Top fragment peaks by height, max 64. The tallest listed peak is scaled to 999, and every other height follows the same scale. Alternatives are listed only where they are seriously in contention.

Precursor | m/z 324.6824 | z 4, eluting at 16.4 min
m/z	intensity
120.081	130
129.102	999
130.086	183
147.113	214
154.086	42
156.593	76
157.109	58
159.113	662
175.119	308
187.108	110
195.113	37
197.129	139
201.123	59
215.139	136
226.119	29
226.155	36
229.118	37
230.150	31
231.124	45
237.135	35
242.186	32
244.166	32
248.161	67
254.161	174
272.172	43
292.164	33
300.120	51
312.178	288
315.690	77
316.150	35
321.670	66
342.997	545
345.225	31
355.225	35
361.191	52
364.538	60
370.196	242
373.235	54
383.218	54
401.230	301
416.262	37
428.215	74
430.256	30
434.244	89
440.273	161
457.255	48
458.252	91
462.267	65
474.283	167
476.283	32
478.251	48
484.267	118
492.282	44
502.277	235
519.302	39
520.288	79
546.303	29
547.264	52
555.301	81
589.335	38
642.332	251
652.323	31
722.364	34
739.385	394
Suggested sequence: SVEIKPSDKHR - 99%
Mass error: +0.9 ppm; Bonds covered: 9 of 10; Protein match: Titin (TTN, Q8WZ42); Residues: 2831-2841
Peak annotations:
120.081	130	none
129.102	999	none
130.086	183	none
147.113	214	none
154.086	42	none
156.593	76	y2++
157.109	58	y1-H2O+
159.113	662	a2+
175.119	308	y1+
187.108	110	b2+
195.113	37	none
197.129	139	none
201.123	59	none
215.139	136	none
226.119	29	none
226.155	36	none
229.118	37	none
230.150	31	none
231.124	45	none
237.135	35	none
242.186	32	none
244.166	32	none
248.161	67	none
254.161	174	none
272.172	43	none
292.164	33	none
300.120	51	internal PSD
312.178	288	y2+
315.690	77	none
316.150	35	b3+
321.670	66	y5++
342.997	545	none
345.225	31	none
355.225	35	none
361.191	52	y6-H2O++
364.538	60	none
370.196	242	y6++
373.235	54	none
383.218	54	none
401.230	301	none
416.262	37	none
428.215	74	internal KPSD
430.256	30	none
434.244	89	y7++
440.273	161	y3+
457.255	48	none
458.252	91	none
462.267	65	none
474.283	167	none
476.283	32	none
478.251	48	none
484.267	118	none
492.282	44	none
502.277	235	none
519.302	39	none
520.288	79	none
546.303	29	y9-H2O++
547.264	52	none
555.301	81	y4+
589.335	38	none
642.332	251	y5+
652.323	31	none
722.364	34	y6-NH3+
739.385	394	y6+

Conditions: Organism: Homo sapiens. Conditions of this sample: clinical group: histologically normal; time: fetal; material: heart; extract: basic reversed-phase peptide fractionation; method: basic reversed-phase fractionation, LTQ Orbitrap Elite; fraction: 04. The peptides come from proteins digested with trypsin. Frag. method: HCD.